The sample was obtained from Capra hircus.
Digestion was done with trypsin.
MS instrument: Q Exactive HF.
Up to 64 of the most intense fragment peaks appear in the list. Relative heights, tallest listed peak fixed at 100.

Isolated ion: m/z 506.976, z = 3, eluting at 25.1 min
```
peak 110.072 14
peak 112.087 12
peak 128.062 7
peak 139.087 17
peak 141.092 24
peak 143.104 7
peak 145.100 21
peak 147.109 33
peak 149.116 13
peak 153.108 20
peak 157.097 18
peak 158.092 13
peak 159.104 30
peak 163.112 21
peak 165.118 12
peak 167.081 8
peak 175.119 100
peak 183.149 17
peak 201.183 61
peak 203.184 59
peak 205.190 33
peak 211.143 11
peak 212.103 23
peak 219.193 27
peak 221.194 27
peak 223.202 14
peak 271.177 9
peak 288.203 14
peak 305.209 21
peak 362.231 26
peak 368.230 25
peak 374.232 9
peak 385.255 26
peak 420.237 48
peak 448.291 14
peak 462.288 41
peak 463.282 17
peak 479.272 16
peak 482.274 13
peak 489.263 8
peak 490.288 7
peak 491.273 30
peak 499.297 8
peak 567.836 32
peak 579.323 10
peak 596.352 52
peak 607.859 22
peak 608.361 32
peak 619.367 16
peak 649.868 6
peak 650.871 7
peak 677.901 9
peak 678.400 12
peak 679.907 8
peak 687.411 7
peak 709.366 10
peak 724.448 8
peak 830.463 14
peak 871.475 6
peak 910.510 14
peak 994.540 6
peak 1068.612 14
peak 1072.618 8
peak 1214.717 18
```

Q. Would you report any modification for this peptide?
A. Yes. Modification list: an iTRAQ 8-plex tag on the N-terminus and an iTRAQ 8-plex tag on K3.

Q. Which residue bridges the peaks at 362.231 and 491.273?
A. They sit 129.042 apart, and that matches glutamate (E) (residue mass 129.043).

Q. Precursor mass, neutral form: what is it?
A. It is 1517.906 Da, since (m/z − 1.00728) × 3 gives that value.

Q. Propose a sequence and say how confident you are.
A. [iTRAQ8plex]-GEK[iTRAQ8plex]PNPLR, very high, 99%

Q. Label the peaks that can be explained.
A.
- 175.12: y1
- 596.35: y5
- 462.29: b3++
- 608.36: b6-NH3++ isotope
- 567.84: b5++
- 491.27: b2
- 385.26: y3
- 362.23: b1
- 368.23: y3-NH3
- 607.86: b6-NH3++
- 305.21: whole tag
- 1214.72: b6-NH3
- 463.28: a2
- 288.20: y2
- 482.27: y4-NH3
- 158.09: y1-NH3
- 112.09: immonium R-NH3
- 579.32: y5-NH3
- 271.18: y2-NH3
- 499.30: y4

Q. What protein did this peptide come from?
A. Platelet-activating factor acetylhydrolase IB subunit alpha2 (PAFAH1B2, A0A452EKP2), residues 143 to 150.

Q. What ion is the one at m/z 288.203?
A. Peak at m/z 288.203, assigned y2: the last 2 residues (LR), charge 1+.

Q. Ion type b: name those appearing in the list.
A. b1, b2, b3 and b5.

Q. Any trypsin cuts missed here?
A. Zero missed sites.